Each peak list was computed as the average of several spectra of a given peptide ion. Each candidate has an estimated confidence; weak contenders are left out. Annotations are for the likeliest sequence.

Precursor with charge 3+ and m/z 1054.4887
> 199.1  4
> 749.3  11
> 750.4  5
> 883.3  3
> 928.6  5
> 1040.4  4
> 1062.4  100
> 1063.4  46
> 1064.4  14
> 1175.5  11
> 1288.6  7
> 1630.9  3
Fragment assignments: y10+ 1062.4 | y10+ isotope 1063.4 | y11+ 1175.5 | y7+ 749.3 | y12+ 1288.6 | y7+ isotope 750.4
Putative peptide: SNGMLM[+15.9949]AASDASHENVELLIPSEGSFPGER
Chance of being right: 30%
Close rivals: SNGM[+15.9949]LMAASDASHENVELLIPSEGSFPGER (prob. 30%); something else (prob. 40%)
These differ only in where the modification sits.

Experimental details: The sample under study is from Zea mays. Frag. method: HCD. Fragments were measured at unit resolution, so match them within 0.5 m/z.